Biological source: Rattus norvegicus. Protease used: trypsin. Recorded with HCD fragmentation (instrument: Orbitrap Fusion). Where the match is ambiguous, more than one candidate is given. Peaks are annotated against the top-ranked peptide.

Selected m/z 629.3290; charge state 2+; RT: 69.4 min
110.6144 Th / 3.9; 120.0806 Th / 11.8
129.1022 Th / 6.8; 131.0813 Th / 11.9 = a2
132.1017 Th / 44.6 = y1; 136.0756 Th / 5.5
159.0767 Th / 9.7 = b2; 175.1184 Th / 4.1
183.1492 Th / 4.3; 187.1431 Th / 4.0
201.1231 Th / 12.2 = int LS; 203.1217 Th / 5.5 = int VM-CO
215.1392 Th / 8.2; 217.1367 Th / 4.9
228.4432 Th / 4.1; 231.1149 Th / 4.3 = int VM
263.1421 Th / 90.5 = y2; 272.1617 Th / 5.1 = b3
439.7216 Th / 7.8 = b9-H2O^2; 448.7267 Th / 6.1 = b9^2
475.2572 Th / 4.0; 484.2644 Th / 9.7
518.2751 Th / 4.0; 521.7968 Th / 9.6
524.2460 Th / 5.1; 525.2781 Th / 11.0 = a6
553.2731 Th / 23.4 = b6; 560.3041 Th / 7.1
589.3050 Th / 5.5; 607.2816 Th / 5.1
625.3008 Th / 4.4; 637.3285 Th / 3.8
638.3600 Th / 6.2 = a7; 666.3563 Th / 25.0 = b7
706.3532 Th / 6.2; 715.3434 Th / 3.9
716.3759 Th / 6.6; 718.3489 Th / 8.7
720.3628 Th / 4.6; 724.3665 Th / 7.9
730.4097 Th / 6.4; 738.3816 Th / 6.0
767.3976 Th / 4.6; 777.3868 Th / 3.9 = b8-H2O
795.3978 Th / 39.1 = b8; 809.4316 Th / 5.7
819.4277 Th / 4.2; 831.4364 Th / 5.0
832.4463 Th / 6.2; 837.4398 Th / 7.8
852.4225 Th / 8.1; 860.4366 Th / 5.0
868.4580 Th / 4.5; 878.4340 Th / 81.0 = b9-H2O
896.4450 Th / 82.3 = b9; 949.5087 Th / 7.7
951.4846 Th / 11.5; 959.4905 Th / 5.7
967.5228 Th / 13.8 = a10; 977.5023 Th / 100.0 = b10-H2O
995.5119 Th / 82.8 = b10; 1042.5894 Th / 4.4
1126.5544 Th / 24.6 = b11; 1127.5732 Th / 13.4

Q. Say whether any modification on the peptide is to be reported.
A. No, none to report.

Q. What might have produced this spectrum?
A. SALSGHLETVML, high

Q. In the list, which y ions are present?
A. y1 and y2.

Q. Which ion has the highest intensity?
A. That's b10-H2O at m/z 977.5023, in other words the first 10 residues (SALSGHLETV), charge 1+ after loss of water.

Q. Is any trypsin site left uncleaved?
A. Zero.

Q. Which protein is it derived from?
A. Annexin A2 (Anxa2, Q07936), residues 89 to 100.